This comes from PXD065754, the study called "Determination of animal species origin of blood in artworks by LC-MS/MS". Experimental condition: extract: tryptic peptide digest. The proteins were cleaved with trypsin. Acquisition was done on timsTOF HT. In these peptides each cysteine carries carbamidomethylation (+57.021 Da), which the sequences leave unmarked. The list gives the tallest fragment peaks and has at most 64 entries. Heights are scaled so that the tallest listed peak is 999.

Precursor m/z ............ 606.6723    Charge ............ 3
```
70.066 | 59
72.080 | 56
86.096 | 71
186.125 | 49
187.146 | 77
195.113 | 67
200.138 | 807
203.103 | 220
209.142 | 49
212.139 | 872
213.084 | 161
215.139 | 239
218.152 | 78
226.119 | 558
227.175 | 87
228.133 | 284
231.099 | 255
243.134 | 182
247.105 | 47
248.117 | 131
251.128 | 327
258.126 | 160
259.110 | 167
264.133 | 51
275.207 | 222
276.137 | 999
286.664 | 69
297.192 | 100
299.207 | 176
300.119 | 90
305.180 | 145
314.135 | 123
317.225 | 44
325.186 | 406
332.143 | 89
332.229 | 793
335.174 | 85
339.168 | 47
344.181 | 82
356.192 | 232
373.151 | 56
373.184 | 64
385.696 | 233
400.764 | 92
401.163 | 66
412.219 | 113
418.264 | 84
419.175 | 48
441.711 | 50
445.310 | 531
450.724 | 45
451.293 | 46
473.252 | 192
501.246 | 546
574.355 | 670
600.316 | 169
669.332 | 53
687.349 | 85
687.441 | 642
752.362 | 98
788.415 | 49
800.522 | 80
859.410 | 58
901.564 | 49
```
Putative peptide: KM(ox)PQVSTETLLEIGKK
ID confidence: confident, 99%
Modifications: oxidation on M2
Elemental formula: C79H140N20O26S
Calculated monoisotopic mass: 1816.9968 Da
Precursor mass error: -1.0 ppm
Bonds covered: 12 of 15
Protein match: Albumin (LOC106041911, A0A8B9EC57)
Location: 442-457
Order not shown by the fragments: K1-M2, T7-E8
Ions assigned: 70.066 -> imm P, 72.080 -> imm V, 86.096 -> imm L/I, 186.125 -> internal GK, 200.138 -> internal QV-CO, 203.103 -> internal TE-CO, 212.139 -> b2-CH4SO, 213.084 -> internal TE-H2O, 215.139 -> internal TL, 226.119 -> internal PQ, 227.175 -> internal LL, 228.133 -> internal QV, 231.099 -> internal TE, 243.134 -> internal LE, 251.128 -> b4++, 258.126 -> b2-H2O, 259.110 -> b2-NH3, 275.207 -> y2, 276.137 -> b2, 299.207 -> internal IGK, 314.135 -> internal TET-H2O, 325.186 -> internal PQV, 332.143 -> internal TET, 332.229 -> y3, 335.174 -> b6-H2O++, 344.181 -> b6++, 373.151 -> internal M(ox)PQ, 373.184 -> b3, 385.696 -> b7-H2O++, 400.764 -> y7++, 412.219 -> internal PQVS, 419.175 -> internal STET, 445.310 -> y4, 451.293 -> y8++, 473.252 -> a4, 501.246 -> b4, 574.355 -> y5, 600.316 -> b5, 669.332 -> b6-H2O, 687.349 -> b6, 687.441 -> y6, 800.522 -> y7, 901.564 -> y8